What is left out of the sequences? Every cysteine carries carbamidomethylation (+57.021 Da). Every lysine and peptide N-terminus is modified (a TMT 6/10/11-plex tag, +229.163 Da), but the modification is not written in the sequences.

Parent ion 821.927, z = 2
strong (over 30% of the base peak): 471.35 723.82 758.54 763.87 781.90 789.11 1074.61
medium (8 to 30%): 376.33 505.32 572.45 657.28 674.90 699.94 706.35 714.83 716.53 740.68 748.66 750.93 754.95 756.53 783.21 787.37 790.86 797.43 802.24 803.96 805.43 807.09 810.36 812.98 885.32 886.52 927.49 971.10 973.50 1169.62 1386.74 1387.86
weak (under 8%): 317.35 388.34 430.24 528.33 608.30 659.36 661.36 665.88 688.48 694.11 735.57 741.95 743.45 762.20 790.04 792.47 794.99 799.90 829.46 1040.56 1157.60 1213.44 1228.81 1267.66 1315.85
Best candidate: SAT[+79.9663]TSGAPGVEK, 0.75 or SATT[+79.9663]SGAPGVEK, 0.15 or S[+79.9663]ATTSGAPGVEK, 0.05
Too few site-determining ions to place the modification firmly.
Species: Homo sapiens
Peak assignments (best match): y5 = 758.54; y9 = 1074.61; b3-H3PO4 = 471.35; b7-H3PO4 = 787.37; prec-H2O(2+) = 812.98; b7 = 885.32; y8 = 973.50; y1 = 376.33; b6-H3PO4 = 716.53; b11-H3PO4 = 1169.62; b4-H3PO4 = 572.45; y2 = 505.32; y10-H3PO4 = 1157.60; b10-H3PO4 = 1040.56; y11-H3PO4 = 1228.81; y6 = 829.46; b2 = 388.34; y4 = 661.36; b1 = 317.35; b5-H3PO4 = 659.36; b11 = 1267.66

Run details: The sample comes from Homo sapiens. The sample: strain: HEK293T; material: cells; extract: phosphopeptide enrichment (Fe-NTA); fraction: 5. The enzyme used for digestion was trypsin. The fragmentation method was CID, and the measurements were made on Orbitrap Fusion Lumos. Fragment m/z values are accurate only to about 0.5.